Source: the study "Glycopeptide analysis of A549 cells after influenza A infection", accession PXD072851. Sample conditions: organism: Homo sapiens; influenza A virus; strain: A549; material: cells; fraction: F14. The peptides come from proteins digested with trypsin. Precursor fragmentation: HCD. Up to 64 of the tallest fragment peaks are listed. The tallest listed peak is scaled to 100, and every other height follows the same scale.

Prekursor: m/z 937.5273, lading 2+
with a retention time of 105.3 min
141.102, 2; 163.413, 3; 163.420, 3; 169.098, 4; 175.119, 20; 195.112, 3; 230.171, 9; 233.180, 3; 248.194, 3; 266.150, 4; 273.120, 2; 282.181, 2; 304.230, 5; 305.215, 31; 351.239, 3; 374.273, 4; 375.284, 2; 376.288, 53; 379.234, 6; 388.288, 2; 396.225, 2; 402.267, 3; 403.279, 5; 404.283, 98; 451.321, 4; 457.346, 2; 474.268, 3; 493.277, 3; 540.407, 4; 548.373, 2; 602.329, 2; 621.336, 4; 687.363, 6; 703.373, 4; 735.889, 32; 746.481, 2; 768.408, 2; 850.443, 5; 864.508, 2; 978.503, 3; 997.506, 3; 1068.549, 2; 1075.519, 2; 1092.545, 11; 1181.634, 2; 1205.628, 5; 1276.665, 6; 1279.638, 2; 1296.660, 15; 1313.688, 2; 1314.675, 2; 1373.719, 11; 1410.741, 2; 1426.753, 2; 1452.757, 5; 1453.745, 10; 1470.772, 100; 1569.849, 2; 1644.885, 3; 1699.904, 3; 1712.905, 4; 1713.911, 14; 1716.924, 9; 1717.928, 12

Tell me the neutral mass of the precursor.
It is 1873.040 Da, since (m/z − 1.00728) × 2 gives that value.

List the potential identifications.
- (tmtpro)-VPPAINQFTQALDR (0.99)

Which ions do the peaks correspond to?
y1 +R 175.119
y4 +ALD 474.268
y5 +Q 602.329
y6 +T 703.373
y7 +F 850.443
y8 +Q 978.503
y9 +N 1092.545
y10 +I 1205.628
y11 +A 1276.665
y12 +P 1373.719
y12++ 687.363
y13 +P 1470.772
y13++ 735.889
b1 +(tmtpro)-V 404.283
y2-NH3 273.120
y9-NH3 1075.519
y13-H2O 1452.757
y13-NH3 1453.745
a1 376.288
int. PA-CO 141.102
int. PA 169.098
int. PP 195.112
int. PPA 266.150
int. PAI 282.181
int. PPAI 379.234
int. PAIN 396.225
int. PPAIN 493.277
int. PPAINQ 621.336
whole tag 305.215

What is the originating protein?
Large ribosomal subunit protein eL8 (RPL7A, P62424, Homo sapiens), residues 76 to 89.

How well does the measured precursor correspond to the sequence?
m/z calculated: 937.5264. Resulting error: +1.0 ppm.

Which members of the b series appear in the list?
b1.

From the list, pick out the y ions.
y1, y4, y5, y6, y7, y8, y9, y10, y11, y12 and y13.